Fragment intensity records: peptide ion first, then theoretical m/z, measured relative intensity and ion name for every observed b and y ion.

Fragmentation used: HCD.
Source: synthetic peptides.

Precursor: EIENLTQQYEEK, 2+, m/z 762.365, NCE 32
	147.113 : 12 "y1"
	243.134 : 28 "b2"
	276.155 : 22 "y2"
	372.177 : 8 "b3"
	405.198 : 16 "y3"
	463.217 : 2 "y7++"
	486.219 : 9 "b4"
	568.261 : 44 "y4"
	599.304 : 8 "b5"
	696.320 : 29 "y5"
	700.351 : 1 "b6"
	824.378 : 31 "y6"
	925.426 : 100 "y7"
	1038.510 : 29 "y8"
	1152.553 : 30 "y9"
	1281.596 : 31 "y10"

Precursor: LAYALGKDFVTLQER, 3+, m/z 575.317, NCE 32
	175.119 : 12 "y1"
	185.128 : 41 "b2"
	273.156 : 3 "y4++"
	304.162 : 9 "y2"
	323.680 : 3 "y5++"
	348.192 : 19 "b3"
	416.732 : 1 "b8++"
	419.229 : 11 "b4"
	432.220 : 37 "y3"
	490.266 : 2 "b9++"
	532.313 : 3 "b5"
	545.304 : 32 "y4"
	568.309 : 10 "y9++"
	589.334 : 1 "b6"
	596.820 : 26 "y10++"
	646.352 : 100 "y5"
	653.362 : 30 "y11++"
	688.880 : 29 "y12++"
	717.429 : 1 "b7"
	745.420 : 24 "y6"
	770.412 : 44 "y13++"
	805.930 : 19 "y14++"
	832.456 : 10 "b8"
	892.489 : 19 "y7"
	979.525 : 14 "b9"
	1007.516 : 34 "y8"
	1078.593 : 2 "b10"
	1135.611 : 4 "y9"
	1192.632 : 14 "y10"
	1305.716 : 2 "y11"

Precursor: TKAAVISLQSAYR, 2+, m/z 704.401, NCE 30
	175.119 : 14 "y1"
	230.150 : 38 "b2"
	301.187 : 18 "b3"
	338.182 : 1 "y2"
	372.224 : 16 "b4"
	409.219 : 1 "y3"
	471.293 : 21 "b5"
	496.251 : 8 "y4"
	584.377 : 12 "b6"
	624.310 : 12 "y5"
	653.878 : 10 "y12++"
	671.409 : 5 "b7"
	737.394 : 14 "y6"
	824.426 : 68 "y7"
	937.510 : 100 "y8"
	1036.579 : 46 "y9"
	1107.616 : 49 "y10"
	1178.653 : 95 "y11"

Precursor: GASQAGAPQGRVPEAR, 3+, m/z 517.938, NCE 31
	129.066 : 8 "b2"
	175.119 : 3 "y1"
	216.098 : 17 "b3"
	246.156 : 16 "y2"
	344.156 : 2 "b4"
	415.194 : 3 "b5"
	472.251 : 2 "y4"
	505.281 : 24 "y9++"
	540.799 : 8 "y10++"
	569.310 : 85 "y11++"
	604.828 : 100 "y12++"
	668.858 : 18 "y13++"
	712.374 : 13 "y14++"

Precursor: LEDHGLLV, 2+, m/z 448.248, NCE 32
	118.086 : 50 "y1"
	231.170 : 17 "y2"
	276.624 : 2 "b5++"
	333.166 : 1 "b6++"
	495.220 : 7 "b4"
	538.335 : 2 "y5"
	552.241 : 68 "b5"
	653.362 : 5 "y6"
	665.325 : 100 "b6"
	778.409 : 22 "b7"
	782.404 : 4 "y7"

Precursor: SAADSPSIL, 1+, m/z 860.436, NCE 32
	159.076 : 18 "b2"
	230.114 : 10 "b3"
	245.186 : 22 "y2"
	345.140 : 18 "b4"
	429.271 : 100 "y4"
	432.173 : 43 "b5"
	516.303 : 15 "y5"
	529.225 : 13 "b6"
	616.257 : 8 "b7"

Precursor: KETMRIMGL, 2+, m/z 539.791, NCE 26
	132.102 : 7 "y1"
	189.123 : 8 "y2"
	258.145 : 8 "b2"
	320.164 : 6 "y3"
	445.733 : 21 "b7++"
	474.244 : 10 "b8++"
	589.349 : 6 "y5"
	720.390 : 10 "y6"
	759.418 : 7 "b6"
	821.437 : 86 "y7"
	890.459 : 7 "b7"
	947.480 : 4 "b8"
	950.480 : 100 "y8"